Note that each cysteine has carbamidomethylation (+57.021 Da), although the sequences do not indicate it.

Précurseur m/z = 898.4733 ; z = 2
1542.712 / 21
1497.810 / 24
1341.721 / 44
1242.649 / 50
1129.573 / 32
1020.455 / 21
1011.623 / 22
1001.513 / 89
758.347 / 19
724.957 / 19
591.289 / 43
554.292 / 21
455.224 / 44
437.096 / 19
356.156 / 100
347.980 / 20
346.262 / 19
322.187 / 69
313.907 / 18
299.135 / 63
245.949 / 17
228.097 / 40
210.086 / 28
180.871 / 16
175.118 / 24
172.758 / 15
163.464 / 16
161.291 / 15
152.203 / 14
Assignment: (ac)-NAAGVVIQPNAKPGDFR
ID confidence: good
Modifications: acetylation on the N-terminus; Elemental formula: C79H126N24O24; Intensity explained: 71%; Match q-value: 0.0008; Protein match: SusC-like TonB-dependent receptor (Fjoh_1560, A5FJN2); Neutral mass: 1794.932 Da
Fragment matches:
175.118	y1
322.187	y2
591.289	y5
1001.513	y9
1129.573	y10
1242.649	y11
1341.721	y12
1497.810	y14
228.097	b2
299.135	b3
356.156	b4
455.224	b5
554.292	b6
210.086	b2-H2O

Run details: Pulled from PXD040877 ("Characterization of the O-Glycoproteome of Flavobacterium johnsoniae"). Biological source: Flavobacterium johnsoniae UW101. Sample conditions: strain: UW101; extract: SDS-PAGE gel bands, trypsin digest. Digestion enzyme: trypsin. Measurements were performed with Orbitrap Fusion Lumos as the instrument.